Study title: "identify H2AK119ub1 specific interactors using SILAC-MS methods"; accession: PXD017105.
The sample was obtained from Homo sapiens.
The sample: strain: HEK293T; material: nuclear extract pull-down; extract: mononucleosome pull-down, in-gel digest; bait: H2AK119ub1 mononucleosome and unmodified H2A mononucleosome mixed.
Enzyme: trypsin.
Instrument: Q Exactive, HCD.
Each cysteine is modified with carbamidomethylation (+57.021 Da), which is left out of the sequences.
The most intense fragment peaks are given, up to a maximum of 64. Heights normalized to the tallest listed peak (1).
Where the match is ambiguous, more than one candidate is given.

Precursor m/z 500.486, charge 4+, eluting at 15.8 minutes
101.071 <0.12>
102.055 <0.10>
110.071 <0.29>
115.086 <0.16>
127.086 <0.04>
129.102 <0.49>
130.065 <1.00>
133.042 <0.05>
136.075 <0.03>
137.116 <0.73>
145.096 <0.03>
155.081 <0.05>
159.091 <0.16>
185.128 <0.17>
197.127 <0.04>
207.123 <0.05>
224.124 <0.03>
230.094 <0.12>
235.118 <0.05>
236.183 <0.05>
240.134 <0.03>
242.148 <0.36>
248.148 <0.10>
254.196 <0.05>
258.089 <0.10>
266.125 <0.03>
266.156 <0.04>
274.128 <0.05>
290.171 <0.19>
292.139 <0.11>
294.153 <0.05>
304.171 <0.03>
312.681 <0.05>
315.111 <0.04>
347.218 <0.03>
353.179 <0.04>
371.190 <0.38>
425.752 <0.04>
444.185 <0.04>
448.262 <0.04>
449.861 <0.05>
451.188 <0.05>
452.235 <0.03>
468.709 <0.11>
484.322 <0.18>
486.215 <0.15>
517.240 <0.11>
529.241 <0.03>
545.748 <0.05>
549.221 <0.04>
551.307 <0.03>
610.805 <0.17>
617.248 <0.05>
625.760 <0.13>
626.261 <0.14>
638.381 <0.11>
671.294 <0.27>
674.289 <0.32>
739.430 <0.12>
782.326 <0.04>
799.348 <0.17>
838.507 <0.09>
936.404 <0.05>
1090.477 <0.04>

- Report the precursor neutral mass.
  1997.915 Da, where the mass equals 4 times (m/z − 1.00728).

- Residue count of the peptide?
  The peptide is 17 residues long.

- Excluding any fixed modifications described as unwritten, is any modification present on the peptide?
  Yes, namely a heavy SILAC label on K2 and a heavy SILAC label on R17.

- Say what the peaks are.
  185.128 = y1 +R[Label:13C(6)15N(4)], 242.148 = y2 +G, 371.190 = y3 +E, 486.215 = y4 +D, 671.294 = y6 +GQ, 799.348 = y7 +Q, 936.404 = y8 +H, 468.709 = y8²⁺, 517.240 = y9²⁺ +P, 1090.477 = y10 +G, 545.748 = y10²⁺, 625.760 = y11²⁺ +C, 674.289 = y12²⁺ +P, 449.861 = y12³⁺, 236.183 = b2 +VK[Label:13C(6)15N(2)], 551.307 = b4 +EW, 353.179 = y3-H2O, 782.326 = y7-NH3, 617.248 = y11-NH3²⁺, 347.218 = b3-H2O, 292.139 = internal GPH, 315.111 = internal PCG, 452.235 = internal K[Label:13C(6)15N(2)]EW, 549.221 = internal PCGPH, 101.071 = imm(Q), 102.055 = imm(E), 110.071 = imm(H), 133.042 = imm(C(cam)), 159.091 = imm(W), 626.261 = y11²⁺ isotope

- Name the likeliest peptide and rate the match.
  VK[Label:13C(6)15N(2)]EWTPCGPHQGQDEGR[Label:13C(6)15N(4)]
Confidence in the match: very high
Alternatives: nothing close

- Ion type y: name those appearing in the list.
  y1, y2, y3, y4, y6, y7, y8, y9, y10, y11 and y12.

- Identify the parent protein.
  Sterile alpha motif domain-containing protein 1 (SAMD1, Q6SPF0), residues 377 to 393.